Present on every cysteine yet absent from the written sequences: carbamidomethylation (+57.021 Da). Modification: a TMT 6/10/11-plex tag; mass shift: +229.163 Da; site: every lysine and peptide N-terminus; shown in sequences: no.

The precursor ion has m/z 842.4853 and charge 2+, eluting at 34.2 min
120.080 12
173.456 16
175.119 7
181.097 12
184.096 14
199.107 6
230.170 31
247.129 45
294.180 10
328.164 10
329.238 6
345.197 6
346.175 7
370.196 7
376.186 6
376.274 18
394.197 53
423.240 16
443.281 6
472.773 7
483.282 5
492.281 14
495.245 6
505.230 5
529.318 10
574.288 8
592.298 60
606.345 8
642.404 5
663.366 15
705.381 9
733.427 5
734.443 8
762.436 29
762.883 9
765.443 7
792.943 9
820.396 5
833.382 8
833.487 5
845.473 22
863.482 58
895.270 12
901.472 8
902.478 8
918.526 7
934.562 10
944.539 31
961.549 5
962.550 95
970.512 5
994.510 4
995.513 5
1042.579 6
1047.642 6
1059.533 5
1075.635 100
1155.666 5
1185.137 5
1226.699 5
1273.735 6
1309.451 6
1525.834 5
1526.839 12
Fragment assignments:
120.080	imm F
230.170	whole tag
345.197	b1+
376.274	y1+
529.318	b3+
642.404	b4+
833.487	parent-H2O++
1042.579	y6+
1155.666	y7+
1226.699	y8+
Likeliest peptide: DLALYENLFK [90%]
Molecular formula: C74[13C]8H128N14[15N]2O21
Theoretical neutral mass: 1682.9649 Da
Mass error: -5.3 ppm
Cleavages seen: 5 of 9
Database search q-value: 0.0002
Source protein: ATPase family gene 2 protein homolog B (AFG2B, Q9BVQ7)
Location: 734-743
Protein's organism: Homo sapiens

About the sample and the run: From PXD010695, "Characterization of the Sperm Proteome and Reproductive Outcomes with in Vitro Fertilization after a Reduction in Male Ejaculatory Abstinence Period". Organism(s): Homo sapiens. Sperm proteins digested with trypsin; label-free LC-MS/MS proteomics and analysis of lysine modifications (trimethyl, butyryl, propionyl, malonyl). Conditions of this sample: material: sperm from semen; clinical group: normal. The peptides result from digestion with trypsin. Fragmentation was carried out by HCD, with Orbitrap Fusion as the instrument.